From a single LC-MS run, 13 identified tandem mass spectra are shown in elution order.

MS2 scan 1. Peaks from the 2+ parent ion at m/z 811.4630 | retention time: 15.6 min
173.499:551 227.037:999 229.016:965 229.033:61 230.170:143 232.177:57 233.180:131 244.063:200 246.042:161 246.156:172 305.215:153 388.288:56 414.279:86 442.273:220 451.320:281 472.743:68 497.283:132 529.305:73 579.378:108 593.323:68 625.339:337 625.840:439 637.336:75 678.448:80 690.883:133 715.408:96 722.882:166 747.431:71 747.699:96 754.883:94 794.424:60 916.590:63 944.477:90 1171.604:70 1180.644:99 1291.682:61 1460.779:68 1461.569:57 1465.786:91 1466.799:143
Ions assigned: 305.22 (whole tag), 414.28 (a1), 442.27 (b1), 451.32 (y1), 472.74 (b7 2+), 529.31 (b2), 579.38 (y2), 678.45 (y3), 944.48 (b7), 1171.60 (b9), 1180.64 (y9)
What it could be: {"(tmtpro)-HSGASAEVQK(tmtpro)": "firm"}
Formula: C57[13C]14H118N16[15N]4O22 | Theoretical neutral mass: 1620.9081 Da | Precursor mass error: +2.1 ppm | Backbone bonds with an ion: 5 of 9 | Residues the ladder does not order: G3-E7

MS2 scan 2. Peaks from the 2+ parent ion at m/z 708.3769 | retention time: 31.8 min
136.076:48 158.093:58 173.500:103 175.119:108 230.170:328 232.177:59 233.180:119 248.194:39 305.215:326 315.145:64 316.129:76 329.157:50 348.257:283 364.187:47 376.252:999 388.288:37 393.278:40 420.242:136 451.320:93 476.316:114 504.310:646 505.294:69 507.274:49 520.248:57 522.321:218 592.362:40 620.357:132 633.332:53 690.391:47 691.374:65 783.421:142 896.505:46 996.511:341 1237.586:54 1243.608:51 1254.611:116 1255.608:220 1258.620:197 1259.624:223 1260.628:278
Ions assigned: 136.08 (imm(Y)), 158.09 (y1-NH3), 175.12 (y1), 305.22 (whole tag), 329.16 (y3-NH3), 364.19 (int SLY), 420.24 (b1), 507.27 (b2), 520.25 (y5), 592.36 (a3), 620.36 (b3), 633.33 (y6), 783.42 (b4), 896.51 (b5), 996.51 (y9)
What it could be: {"(tmtpro)-DSLYISSNGR": "firm"}
Formula: C54[13C]7H99N15[15N]2O21 | Theoretical neutral mass: 1414.7377 Da | Precursor mass error: +1.1 ppm | Backbone bonds with an ion: 6 of 9 | Residues the ladder does not order: S6-G9

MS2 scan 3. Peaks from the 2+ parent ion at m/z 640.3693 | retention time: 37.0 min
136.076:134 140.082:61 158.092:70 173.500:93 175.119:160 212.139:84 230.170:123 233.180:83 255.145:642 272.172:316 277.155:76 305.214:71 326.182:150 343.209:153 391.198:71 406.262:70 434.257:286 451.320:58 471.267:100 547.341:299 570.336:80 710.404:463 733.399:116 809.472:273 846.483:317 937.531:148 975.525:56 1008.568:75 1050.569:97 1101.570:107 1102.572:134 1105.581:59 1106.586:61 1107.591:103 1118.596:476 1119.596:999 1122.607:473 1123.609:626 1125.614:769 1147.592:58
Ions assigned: 136.08 (imm(Y)), 158.09 (y1-NH3), 175.12 (y1), 255.15 (y2-NH3), 272.17 (y2), 277.16 (y5-NH3 2+), 305.21 (whole tag), 326.18 (y3-NH3), 343.21 (y3), 391.20 (int YVQ), 406.26 (a1), 434.26 (b1), 471.27 (y4), 547.34 (b2), 570.34 (y5), 710.40 (b3), 733.40 (y6), 809.47 (b4), 846.48 (y7), 937.53 (b5), 1008.57 (b6)
What it could be: {"(tmtpro)-EIYVQAPR": "firm"}
Formula: C52[13C]7H95N13[15N]2O16 | Theoretical neutral mass: 1278.7257 Da | Precursor mass error: -1.3 ppm | Backbone bonds with an ion: 7 of 7 | Residues the ladder does not order: none

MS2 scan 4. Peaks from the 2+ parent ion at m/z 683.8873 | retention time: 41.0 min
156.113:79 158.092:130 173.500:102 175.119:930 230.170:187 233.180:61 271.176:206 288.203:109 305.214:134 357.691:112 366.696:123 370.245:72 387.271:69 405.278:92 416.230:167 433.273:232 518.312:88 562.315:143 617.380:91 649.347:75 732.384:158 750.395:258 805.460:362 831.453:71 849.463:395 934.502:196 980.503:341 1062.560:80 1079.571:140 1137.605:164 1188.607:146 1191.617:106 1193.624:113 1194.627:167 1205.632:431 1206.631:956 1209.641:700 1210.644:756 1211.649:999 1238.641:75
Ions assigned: 158.09 (y1-NH3), 175.12 (y1), 271.18 (y2-NH3), 288.20 (y2), 305.21 (whole tag), 370.25 (y3-NH3), 387.27 (y3), 405.28 (a1), 433.27 (b1), 518.31 (y4), 562.32 (b2), 617.38 (y5), 649.35 (b3), 732.38 (b4-H2O), 750.40 (b4), 805.46 (y7), 831.45 (b5-H2O), 849.46 (b5), 934.50 (y8), 980.50 (b6), 1079.57 (b7)
What it could be: {"(tmtpro)-QESTVMVLR": "firm"}
Formula: C52[13C]7H104N14[15N]2O18S | Theoretical neutral mass: 1365.7611 Da | Precursor mass error: -0.8 ppm | Backbone bonds with an ion: 8 of 8 | Residues the ladder does not order: none

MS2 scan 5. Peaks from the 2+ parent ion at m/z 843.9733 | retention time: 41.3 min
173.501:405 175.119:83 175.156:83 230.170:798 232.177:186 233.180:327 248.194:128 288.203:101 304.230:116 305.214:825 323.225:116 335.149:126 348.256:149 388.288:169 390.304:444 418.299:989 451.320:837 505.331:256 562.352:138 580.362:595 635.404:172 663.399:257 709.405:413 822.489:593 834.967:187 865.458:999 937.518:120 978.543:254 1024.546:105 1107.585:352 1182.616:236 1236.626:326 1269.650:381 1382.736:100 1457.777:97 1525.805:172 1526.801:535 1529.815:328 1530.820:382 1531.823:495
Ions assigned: 305.21 (whole tag), 390.30 (a1), 418.30 (b1), 451.32 (y1), 505.33 (b2), 562.35 (b3), 580.36 (y2), 635.40 (a4), 663.40 (b4), 709.41 (y3), 822.49 (y4), 834.97 (parent-H2O 2+), 865.46 (b6), 937.52 (y5), 978.54 (b7), 1024.55 (y6), 1107.59 (b8), 1182.62 (y8), 1236.63 (b9), 1269.65 (y9)
What it could be: {"(tmtpro)-LSGTSDIEEK(tmtpro)": "firm"}
Formula: C60[13C]14H125N13[15N]4O26 | Theoretical neutral mass: 1685.9333 Da | Precursor mass error: -0.7 ppm | Backbone bonds with an ion: 9 of 9 | Residues the ladder does not order: none

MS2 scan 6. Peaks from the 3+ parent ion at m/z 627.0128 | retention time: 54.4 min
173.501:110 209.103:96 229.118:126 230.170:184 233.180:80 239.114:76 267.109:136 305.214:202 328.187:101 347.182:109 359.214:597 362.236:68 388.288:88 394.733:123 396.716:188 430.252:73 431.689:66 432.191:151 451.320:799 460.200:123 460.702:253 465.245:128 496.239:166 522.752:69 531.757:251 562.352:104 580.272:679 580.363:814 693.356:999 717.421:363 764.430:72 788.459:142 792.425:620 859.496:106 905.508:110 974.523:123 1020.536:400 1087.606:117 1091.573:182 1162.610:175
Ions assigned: 209.10 (int AH), 229.12 (int DL), 239.11 (int HE-CO), 267.11 (int HE), 305.21 (whole tag), 328.19 (int DLV), 359.21 (y3 2+), 394.73 (y4 2+), 430.25 (y5 2+), 451.32 (y1), 465.25 (b1), 562.35 (y2-H2O), 580.27 (b2), 580.36 (y2), 693.36 (b3), 717.42 (y3), 764.43 (a4), 788.46 (y4), 792.43 (b4), 859.50 (y5), 905.51 (b5), 974.52 (y6), 1020.54 (b6), 1087.61 (y7), 1091.57 (b7), 1162.61 (b8)
What it could be: {"(tmtpro)-C(cam)DLVLDAAHEK(tmtpro)": "firm"}
Formula: C69[13C]14H137N17[15N]4O25S | Theoretical neutral mass: 1878.0166 Da | Precursor mass error: -0.0 ppm | Backbone bonds with an ion: 10 of 10 | Residues the ladder does not order: none

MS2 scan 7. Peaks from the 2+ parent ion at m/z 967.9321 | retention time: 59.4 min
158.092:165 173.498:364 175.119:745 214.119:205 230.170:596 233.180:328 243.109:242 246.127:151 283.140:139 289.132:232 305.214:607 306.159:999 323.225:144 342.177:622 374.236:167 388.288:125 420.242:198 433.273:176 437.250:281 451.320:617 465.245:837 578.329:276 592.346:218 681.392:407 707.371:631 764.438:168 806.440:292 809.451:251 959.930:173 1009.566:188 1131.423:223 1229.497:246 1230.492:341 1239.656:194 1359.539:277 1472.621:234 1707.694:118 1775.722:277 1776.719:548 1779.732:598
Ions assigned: 158.09 (y1-NH3), 175.12 (y1), 289.13 (y2-NH3), 305.21 (whole tag), 306.16 (y2), 437.25 (a1), 465.25 (b1), 578.33 (b2), 707.37 (b3), 806.44 (b4)
What it could be: {"(tmtpro)-C(cam)IEVC(cam)C(cam)GSVMEMR": "firm"}
Formula: C70[13C]7H132N20[15N]2O25S5 | Theoretical neutral mass: 1933.8513 Da | Precursor mass error: -0.9 ppm | Backbone bonds with an ion: 6 of 12 | Residues the ladder does not order: C5-E11

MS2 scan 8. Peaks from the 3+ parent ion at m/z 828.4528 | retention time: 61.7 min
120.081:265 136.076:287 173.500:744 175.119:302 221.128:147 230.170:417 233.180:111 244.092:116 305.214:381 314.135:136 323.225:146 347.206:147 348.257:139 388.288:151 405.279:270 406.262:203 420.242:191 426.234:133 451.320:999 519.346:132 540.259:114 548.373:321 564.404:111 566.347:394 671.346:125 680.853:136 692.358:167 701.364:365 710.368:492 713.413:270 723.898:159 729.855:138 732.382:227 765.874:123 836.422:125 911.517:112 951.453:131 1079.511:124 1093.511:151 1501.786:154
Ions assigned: 136.08 (imm(Y)), 305.21 (whole tag), 314.14 (int PSE), 406.26 (b1), 451.32 (y1), 519.35 (b2), 548.37 (y2), 911.52 (b5)
What it could be: {"(tmtpro)-TITYQAVPSEVPSEEPK(tmtpro)": "good"}
Formula: C99[13C]14H181N21[15N]4O36 | Theoretical neutral mass: 2482.3452 Da | Precursor mass error: -3.5 ppm | Backbone bonds with an ion: 5 of 16 | Residues the ladder does not order: T3-Q5, A6-E15

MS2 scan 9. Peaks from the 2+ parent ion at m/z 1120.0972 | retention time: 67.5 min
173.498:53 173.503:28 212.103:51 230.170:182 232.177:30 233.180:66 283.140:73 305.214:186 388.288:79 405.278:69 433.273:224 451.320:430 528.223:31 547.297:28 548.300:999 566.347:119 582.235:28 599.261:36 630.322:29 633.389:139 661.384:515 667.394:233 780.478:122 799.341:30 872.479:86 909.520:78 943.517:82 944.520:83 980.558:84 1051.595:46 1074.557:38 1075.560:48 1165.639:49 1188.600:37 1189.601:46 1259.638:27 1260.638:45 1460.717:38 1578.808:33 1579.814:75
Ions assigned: 212.10 (int PN), 283.14 (int PNA), 305.21 (whole tag), 405.28 (a1), 433.27 (b1), 451.32 (y1), 528.22 (int PNAMN), 548.30 (b2), 566.35 (y2), 599.26 (int PNAMNA), 633.39 (a3), 661.38 (b3), 667.39 (y3), 780.48 (y4), 872.48 (b5), 909.52 (y5), 943.52 (b6), 944.52 (b6 13C), 980.56 (y6), 1051.60 (y7), 1074.56 (b7), 1075.56 (b7 13C), 1165.64 (y8), 1188.60 (b8), 1189.60 (b8 13C), 1259.64 (b9), 1578.81 (y12)
What it could be: {"(tmtpro)-QDLPNAMNAAEITDK(tmtpro)": "firm"}
Formula: C83[13C]14H161N21[15N]4O32S | Theoretical neutral mass: 2238.1811 Da | Precursor mass error: -0.6 ppm | Backbone bonds with an ion: 13 of 14 | Residues the ladder does not order: P4-N5

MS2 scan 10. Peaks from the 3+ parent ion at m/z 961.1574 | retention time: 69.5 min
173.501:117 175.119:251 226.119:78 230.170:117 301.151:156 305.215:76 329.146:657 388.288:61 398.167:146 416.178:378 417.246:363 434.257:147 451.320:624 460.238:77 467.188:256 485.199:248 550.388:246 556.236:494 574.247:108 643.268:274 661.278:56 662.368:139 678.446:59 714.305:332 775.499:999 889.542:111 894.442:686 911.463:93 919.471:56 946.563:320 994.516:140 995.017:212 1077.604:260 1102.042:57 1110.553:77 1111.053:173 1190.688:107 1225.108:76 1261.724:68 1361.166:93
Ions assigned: 175.12 (y1), 305.22 (whole tag), 329.15 (int QEA), 417.25 (y3), 434.26 (b1), 662.37 (b3), 894.44 (y7), 919.47 (b5), 994.52 (b15 2+), 995.02 (b15 2+ 13C), 1102.04 (y19-NH3 2+), 1110.55 (y19 2+), 1111.05 (y19 2+ 13C)
What it could be: {"(tmtpro)-EIDQEAAVEVSQLRDPQHDLER": "good"}
Formula: C115[13C]7H198N34[15N]2O44 | Theoretical neutral mass: 2880.4538 Da | Precursor mass error: -1.2 ppm | Backbone bonds with an ion: 6 of 21 | Residues the ladder does not order: I2-D3, Q4-E5, A6-D15, P16-D19, L20-E21

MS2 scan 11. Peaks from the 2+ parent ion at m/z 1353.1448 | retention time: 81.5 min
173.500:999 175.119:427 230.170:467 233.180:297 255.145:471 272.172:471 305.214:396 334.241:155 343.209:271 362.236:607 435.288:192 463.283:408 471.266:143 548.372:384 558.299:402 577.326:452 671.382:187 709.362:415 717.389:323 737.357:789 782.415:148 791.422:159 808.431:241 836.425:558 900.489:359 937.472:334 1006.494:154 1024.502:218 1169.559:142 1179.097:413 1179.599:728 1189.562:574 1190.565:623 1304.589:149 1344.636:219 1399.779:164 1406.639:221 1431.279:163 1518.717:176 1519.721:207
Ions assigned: 175.12 (y1), 255.15 (y2-NH3), 272.17 (y2), 305.21 (whole tag), 334.24 (a1), 343.21 (y3), 362.24 (b1), 435.29 (a2), 463.28 (b2), 471.27 (y4), 558.30 (y5), 577.33 (b3), 671.38 (y6), 709.36 (a4), 737.36 (b4), 782.42 (y7-NH3), 808.43 (a5), 836.43 (b5), 900.49 (y8), 937.47 (b6), 1006.49 (b7-H2O), 1024.50 (b7), 1169.56 (b8-H2O), 1189.56 (y10), 1190.57 (y10 13C), 1304.59 (y11), 1344.64 (parent-NH3 2+), 1518.72 (y13), 1519.72 (y13 13C)
What it could be: {"(tmtpro)-GTNC(cam)VTSYLTDC(cam)ETQLSQAPR": "firm"}
Formula: C105[13C]7H182N30[15N]2O41S2 | Theoretical neutral mass: 2704.2757 Da | Precursor mass error: -0.2 ppm | Backbone bonds with an ion: 17 of 20 | Residues the ladder does not order: L9-T10, C12-E13, T14-Q15

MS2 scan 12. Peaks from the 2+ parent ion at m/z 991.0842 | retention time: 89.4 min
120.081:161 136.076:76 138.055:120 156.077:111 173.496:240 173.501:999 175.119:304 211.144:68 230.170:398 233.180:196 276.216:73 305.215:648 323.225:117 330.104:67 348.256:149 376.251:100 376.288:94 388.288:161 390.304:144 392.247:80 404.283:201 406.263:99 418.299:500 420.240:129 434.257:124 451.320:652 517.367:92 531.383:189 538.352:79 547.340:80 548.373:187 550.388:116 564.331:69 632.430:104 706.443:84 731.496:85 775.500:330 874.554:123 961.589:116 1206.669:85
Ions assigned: 305.22 (whole tag), 390.30 (a1), 418.30 (b1), 451.32 (y1), 531.38 (b2), 550.39 (y2), 632.43 (b3), 775.50 (y4), 874.55 (b5), 961.59 (b6), 1206.67 (b8)
What it could be: {"(tmtpro)-ILTLESMNPQVK(tmtpro)": "firm"}
Formula: C76[13C]14H155N17[15N]4O25S | Theoretical neutral mass: 1980.1575 Da | Precursor mass error: -1.8 ppm | Backbone bonds with an ion: 8 of 11 | Residues the ladder does not order: L4-E5, M7-N8, P9-Q10

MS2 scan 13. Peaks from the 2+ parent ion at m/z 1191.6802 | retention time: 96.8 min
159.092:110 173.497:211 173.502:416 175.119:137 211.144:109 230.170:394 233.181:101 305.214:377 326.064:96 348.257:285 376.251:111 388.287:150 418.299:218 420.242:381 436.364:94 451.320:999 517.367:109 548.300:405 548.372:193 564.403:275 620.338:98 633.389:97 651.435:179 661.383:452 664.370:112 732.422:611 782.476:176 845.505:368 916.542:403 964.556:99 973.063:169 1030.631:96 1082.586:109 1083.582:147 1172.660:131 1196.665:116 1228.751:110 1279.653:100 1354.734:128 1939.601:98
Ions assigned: 305.21 (whole tag), 420.24 (b1), 451.32 (y1), 548.30 (b2), 564.40 (y2), 633.39 (a3), 651.44 (y3), 661.38 (b3), 732.42 (b4), 782.48 (y4), 845.51 (b5), 916.54 (b6), 973.06 (y16-H2O 2+), 1082.59 (y7), 1083.58 (y7 13C)
What it could be: {"(tmtpro)-DQLALAIGTLGENMSLK(tmtpro)": "firm"}
Formula: C92[13C]14H182N22[15N]4O32S | Theoretical neutral mass: 2381.3485 Da | Precursor mass error: -1.1 ppm | Backbone bonds with an ion: 11 of 16 | Residues the ladder does not order: I7-L10, G11-N13

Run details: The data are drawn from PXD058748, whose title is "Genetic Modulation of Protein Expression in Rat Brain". Taxon: Rattus norvegicus. The proteins were cleaved with trypsin. Fragmentation: HCD; instrument: Orbitrap Fusion.